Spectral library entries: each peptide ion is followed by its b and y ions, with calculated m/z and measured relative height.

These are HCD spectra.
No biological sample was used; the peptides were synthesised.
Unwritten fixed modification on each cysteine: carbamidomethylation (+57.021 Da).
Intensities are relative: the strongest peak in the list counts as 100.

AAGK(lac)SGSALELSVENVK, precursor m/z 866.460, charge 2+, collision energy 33
[143.081, 23] (b2)
[147.113, 14] (y1)
[200.103, 7] (b3)
[246.181, 9] (y2)
[360.224, 27] (y3)
[400.219, 21] (b4)
[487.251, 10] (b5)
[489.267, 39] (y4)
[544.273, 5] (b6)
[588.335, 25] (y5)
[631.305, 5] (b7)
[675.367, 58] (y6)
[702.342, 3] (b8)
[788.451, 46] (y7)
[917.494, 44] (y8)
[1030.578, 42] (y9)
[1057.552, 3] (b11)
[1101.615, 37] (y10)
[1188.647, 28] (y11)
[1245.668, 70] (y12)
[1332.701, 100] (y13)
[1589.838, 4] (y15)

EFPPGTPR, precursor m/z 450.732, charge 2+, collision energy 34
[175.119, 29] (y1)
[264.150, 44] (y5++)
[272.172, 5] (y2)
[277.118, 6] (b2)
[312.677, 67] (y6++)
[386.211, 3] (y7++)
[430.241, 13] (y4)
[527.294, 100] (y5)
[624.346, 39] (y6)

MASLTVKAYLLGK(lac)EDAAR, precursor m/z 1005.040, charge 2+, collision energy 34
[175.119, 22] (y1)
[246.156, 4] (y2)
[317.193, 26] (y3)
[432.220, 11] (y4)
[561.263, 13] (y5)
[761.379, 20] (y6)
[818.400, 100] (y7)
[931.484, 49] (y8)
[1044.568, 29] (y9)
[1207.632, 51] (y10)
[1278.669, 48] (y11)
[1577.861, 13] (b14)

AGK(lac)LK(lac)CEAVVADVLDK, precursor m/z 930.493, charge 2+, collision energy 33
[129.066, 3] (b2)
[147.113, 7] (y1)
[262.140, 15] (y2)
[329.182, 100] (b3)
[375.224, 15] (y3)
[442.266, 14] (b4)
[474.292, 14] (y4)
[589.319, 12] (y5)
[642.382, 9] (b5)
[660.356, 23] (y6)
[759.425, 21] (y7)
[858.493, 10] (y8)
[929.530, 12] (y9)
[1058.573, 13] (y10)
[1200.629, 2] (b10)

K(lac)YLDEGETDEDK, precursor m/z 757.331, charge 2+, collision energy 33
[147.113, 51] (y1)
[262.140, 13] (y2)
[364.187, 44] (b2)
[391.182, 16] (y3)
[477.271, 30] (b3)
[506.209, 17] (y4)
[592.298, 7] (b4)
[607.257, 34] (y5)
[736.300, 11] (y6)
[793.321, 46] (y7)
[922.364, 38] (y8)
[1037.391, 77] (y9)
[1150.475, 100] (y10)

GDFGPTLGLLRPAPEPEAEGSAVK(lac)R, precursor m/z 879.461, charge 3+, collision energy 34
[173.056, 5] (b2)
[175.119, 31] (y1)
[320.124, 5] (b3)
[375.235, 5] (y2)
[377.146, 6] (b4)
[474.303, 3] (y3)
[545.341, 3] (y4)
[558.288, 17] (y10++)
[575.246, 3] (b6)
[632.373, 5] (y5)
[671.336, 3] (y12++)
[688.330, 5] (b7)
[689.394, 22] (y6)
[818.437, 14] (y7)
[833.431, 11] (y15++)
[889.474, 21] (y8)
[889.973, 16] (y16++)
[946.515, 11] (y17++)
[975.026, 100] (y18++)
[1018.516, 8] (y9)
[1031.568, 29] (y19++)
[1082.092, 14] (y20++)
[1115.569, 34] (y10)
[1127.621, 5] (b11)
[1130.618, 33] (y21++)
[1159.129, 21] (y22++)
[1295.711, 3] (b13)
[1341.664, 6] (y12)
[1509.754, 13] (y14)
[1521.806, 5] (b15)

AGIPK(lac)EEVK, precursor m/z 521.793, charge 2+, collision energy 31
[129.066, 4] (b2)
[147.113, 18] (y1)
[242.150, 9] (b3)
[246.181, 15] (y2)
[334.684, 1] (b6++)
[352.695, 1] (y5++)
[375.224, 5] (y3)
[401.221, 94] (y6++)
[457.763, 4] (y7++)
[486.274, 3] (y8++)
[504.266, 15] (y4)
[539.319, 1] (b5)
[668.361, 1] (b6)
[704.383, 9] (y5)
[801.435, 100] (y6)
[914.519, 1] (y7)
[971.541, 1] (y8)

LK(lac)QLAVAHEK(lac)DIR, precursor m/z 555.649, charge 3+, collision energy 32
[175.119, 58] (y1)
[288.203, 100] (y2)
[302.177, 7] (y4++)
[314.207, 62] (b2)
[403.230, 4] (y3)
[435.227, 12] (y6++)
[442.266, 50] (b3)
[467.279, 4] (b8++)
[470.746, 4] (y7++)
[555.799, 54] (y9++)
[612.341, 14] (y10++)
[626.387, 1] (b5)
[676.370, 15] (y11++)
[725.456, 1] (b6)
[732.389, 12] (y5)
[776.428, 34] (y12++)
[869.448, 14] (y6)
[940.485, 15] (y7)
[1039.553, 2] (y8)
[1110.590, 6] (y9)
[1223.674, 1] (y10)

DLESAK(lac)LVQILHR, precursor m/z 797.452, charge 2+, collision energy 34
[175.119, 56] (y1)
[229.118, 54] (b2)
[312.178, 33] (y2)
[358.161, 22] (b3)
[425.262, 35] (y3)
[445.193, 7] (b4)
[516.230, 6] (b5)
[538.346, 23] (y4)
[539.840, 7] (y8++)
[618.875, 4] (y10++)
[666.405, 57] (y5)
[716.346, 16] (b6)
[765.473, 73] (y6)
[829.430, 8] (b7)
[878.557, 100] (y7)
[1078.673, 69] (y8)
[1149.710, 36] (y9)
[1236.742, 46] (y10)
[1365.785, 12] (y11)